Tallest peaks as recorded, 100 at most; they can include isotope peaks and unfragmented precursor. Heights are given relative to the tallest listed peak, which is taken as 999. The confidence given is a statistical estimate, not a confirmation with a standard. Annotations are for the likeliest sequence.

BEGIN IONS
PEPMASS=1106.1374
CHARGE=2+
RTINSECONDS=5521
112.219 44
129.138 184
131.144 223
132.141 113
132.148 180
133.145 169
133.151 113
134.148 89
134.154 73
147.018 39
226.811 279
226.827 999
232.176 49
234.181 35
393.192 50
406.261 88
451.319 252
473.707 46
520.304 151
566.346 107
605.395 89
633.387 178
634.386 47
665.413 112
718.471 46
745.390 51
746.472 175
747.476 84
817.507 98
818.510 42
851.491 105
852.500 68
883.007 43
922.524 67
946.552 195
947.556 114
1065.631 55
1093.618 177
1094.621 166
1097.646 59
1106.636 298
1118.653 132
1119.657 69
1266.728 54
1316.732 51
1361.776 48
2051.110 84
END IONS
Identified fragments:
- y1 +K(+304.21), 451.319
- y2 +D, 566.346
- y3 +V, 665.413
- y4 +W, 851.491
- y5 +A, 922.524
- y7 +PV, 1118.653
- b1 +(+304.21)-T, 406.261
- b2 +N, 520.304
- b3 +I, 633.387
- b4 +L, 746.472
- b5 +A, 817.507
- b6 +E, 946.552
- b7 +F, 1093.618
- a3, 605.395
- a4, 718.471
- a7, 1065.631
- tag reporter, 129.138
- tag reporter, 131.144
- tag reporter, 132.141
- tag reporter, 132.148
- tag reporter, 133.145
- tag reporter, 133.151
- tag reporter, 134.148
- tag reporter, 134.154
- b3 isotope, 634.386
- b4 isotope, 747.476
- b5 isotope, 818.510
- y4 isotope, 852.500
- b6 isotope, 947.556
- b7 isotope, 1094.621
- y7 isotope, 1119.657
Proposed peptide: (+304.21)-TNILAEFPVAWVDK(+304.21) - secure, 99%
Modified residues: a TMTpro tag on the N-terminus and a TMTpro tag on K14
Molecular formula: C92[13C]14H165N19[15N]4O27
Theoretical neutral mass: 2210.2596 Da
Precursor mass error: +0.3 ppm

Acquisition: The protein sample was treated with trypsin for digestion. The spectra were recorded on Orbitrap Fusion Lumos.